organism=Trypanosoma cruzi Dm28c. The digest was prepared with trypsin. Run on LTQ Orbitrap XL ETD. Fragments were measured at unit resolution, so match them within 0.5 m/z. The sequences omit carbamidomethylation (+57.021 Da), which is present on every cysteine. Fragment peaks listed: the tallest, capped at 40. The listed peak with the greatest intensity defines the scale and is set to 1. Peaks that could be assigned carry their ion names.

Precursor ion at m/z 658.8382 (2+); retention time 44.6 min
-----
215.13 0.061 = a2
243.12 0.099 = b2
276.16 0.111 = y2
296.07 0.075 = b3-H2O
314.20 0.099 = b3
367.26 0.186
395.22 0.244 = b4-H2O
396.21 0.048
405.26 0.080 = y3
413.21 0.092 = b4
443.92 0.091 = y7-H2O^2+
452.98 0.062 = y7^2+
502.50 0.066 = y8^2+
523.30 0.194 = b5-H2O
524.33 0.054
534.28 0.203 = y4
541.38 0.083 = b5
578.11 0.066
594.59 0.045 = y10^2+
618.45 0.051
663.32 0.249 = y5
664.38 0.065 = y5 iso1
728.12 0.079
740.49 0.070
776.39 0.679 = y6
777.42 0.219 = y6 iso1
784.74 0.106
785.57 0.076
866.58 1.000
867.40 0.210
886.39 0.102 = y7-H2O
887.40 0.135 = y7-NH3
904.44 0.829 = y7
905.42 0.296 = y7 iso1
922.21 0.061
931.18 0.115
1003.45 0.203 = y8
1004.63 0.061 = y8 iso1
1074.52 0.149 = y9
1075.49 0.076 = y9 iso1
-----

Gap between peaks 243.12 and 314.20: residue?
Measured gap 71.08 versus residue mass 71.04: a match to alanine (A).

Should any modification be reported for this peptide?
No, none to report.

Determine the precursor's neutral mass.
In daltons, 1315.662, from (m/z − 1.00728) × 2.

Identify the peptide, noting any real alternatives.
{"ELAVQIEEETR": 0.99}

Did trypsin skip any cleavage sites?
Missed cleavages: none.

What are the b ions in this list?
b2, b3, b4 and b5.

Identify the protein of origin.
Probable eukaryotic initiation factor 4A (TCDM_08197, V5AST3), residues 154 to 164.

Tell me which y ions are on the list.
y2, y3, y4, y5, y6, y7, y8, y9 and y10.